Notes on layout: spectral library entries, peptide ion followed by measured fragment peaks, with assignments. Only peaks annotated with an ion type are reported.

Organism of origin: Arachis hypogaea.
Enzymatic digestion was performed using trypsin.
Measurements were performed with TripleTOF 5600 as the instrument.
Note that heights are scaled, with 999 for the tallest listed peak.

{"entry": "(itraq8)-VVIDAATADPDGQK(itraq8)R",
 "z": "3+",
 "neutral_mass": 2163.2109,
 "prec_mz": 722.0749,
 "mz": [175.120,396.755,404.277,503.345,616.442,731.449,775.488,792.490,831.448,873.526,987.561,1004.592,1160.625,1190.659,1291.698,1372.730,1433.779],
 "intensity": [268,537,927,339,178,462,158,324,128,106,160,999,300,107,141,123,160],
 "annotation": ["y1","y4²⁺","b1","b2","b3","b4","y4-NH3","y4","y13²⁺","b6","y6-NH3","y6","b9","y8","y9","b11","y11"]}
Certainty: 99%

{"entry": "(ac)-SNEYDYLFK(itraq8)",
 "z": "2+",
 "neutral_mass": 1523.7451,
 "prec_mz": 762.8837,
 "mz": [130.049,136.078,216.098,226.084,244.094,251.103,279.098,305.211,345.147,355.123,356.109,373.134,408.138,451.316,519.166,536.201,598.382,633.214,634.200,651.230,711.459,814.287,874.549,989.559,1152.626],
 "intensity": [71,293,100,956,868,67,111,113,156,134,100,963,83,919,83,203,999,142,109,251,636,143,163,396,202],
 "annotation": ["b1","immonium Y","a2","b2-H2O","b2","int YD-CO","int YD","intact tag","a3","b3-H2O","b3-NH3","b3","int EYD","y1","b4-NH3","b4","y2","b5-H2O","b5-NH3","b5","y3","b6","y4","y5","y6"]}
Certainty: 99%